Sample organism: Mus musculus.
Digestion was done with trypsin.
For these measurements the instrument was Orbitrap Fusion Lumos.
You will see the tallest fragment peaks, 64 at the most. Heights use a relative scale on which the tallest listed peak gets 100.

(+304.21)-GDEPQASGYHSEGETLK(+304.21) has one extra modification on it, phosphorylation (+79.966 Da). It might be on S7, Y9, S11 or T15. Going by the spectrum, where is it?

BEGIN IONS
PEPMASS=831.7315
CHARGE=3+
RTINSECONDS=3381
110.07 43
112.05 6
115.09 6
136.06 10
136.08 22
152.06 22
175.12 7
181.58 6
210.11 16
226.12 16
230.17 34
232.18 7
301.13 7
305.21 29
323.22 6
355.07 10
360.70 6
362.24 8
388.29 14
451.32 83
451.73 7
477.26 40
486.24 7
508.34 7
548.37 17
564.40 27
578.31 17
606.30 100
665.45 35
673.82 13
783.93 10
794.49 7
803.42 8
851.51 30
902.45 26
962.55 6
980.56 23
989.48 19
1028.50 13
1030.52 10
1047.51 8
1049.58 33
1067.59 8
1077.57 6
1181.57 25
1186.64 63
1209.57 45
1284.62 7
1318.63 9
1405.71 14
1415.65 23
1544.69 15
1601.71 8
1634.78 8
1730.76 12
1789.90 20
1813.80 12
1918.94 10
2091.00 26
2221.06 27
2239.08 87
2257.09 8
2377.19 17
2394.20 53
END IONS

On the basis of b10^2+ at 673.82, b9 at 1209.57 and y8 at 1284.62, the site that fits is S11, not Y9. Compatible with b10^2+ at 673.82, b7 at 989.48 and b9 at 1209.57: S11. Not compatible: S7. The ion evidence from y3 at 665.45, y5 at 851.51 and y6 at 980.56 matches a modified S11 and not a modification on T15. Position of the modification: S11. Written out: (+304.21)-GDEPQASGYHS(+79.97)EGETLK(+304.21).

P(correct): 0.99
Marked peaks: {"451.32": "y1 +K(+304.21)", "564.40": "y2 +L", "665.45": "y3 +T", "794.49": "y4 +E", "851.51": "y5 +G", "980.56": "y6 +E", "1284.62": "y8 +HS(+79.97)", "362.24": "b1 +(+304.21)-G", "477.26": "b2 +D", "606.30": "b3 +E", "902.45": "b6 +PQA", "989.48": "b7 +S", "1209.57": "b9 +GY", "673.82": "b10^2+ +H", "962.55": "y6-18", "1049.58": "y7-98", "1186.64": "y8-98", "1789.90": "y14-98", "1918.94": "y15-98", "1028.50": "b8-18", "1415.65": "b11-98", "1544.69": "b12-98", "1601.71": "b13-98", "1730.76": "b14-98", "578.31": "a3", "1181.57": "a9", "226.12": "int. PQ", "301.13": "int. YH", "110.07": "immonium H", "136.08": "immonium Y", "305.21": "intact tag"}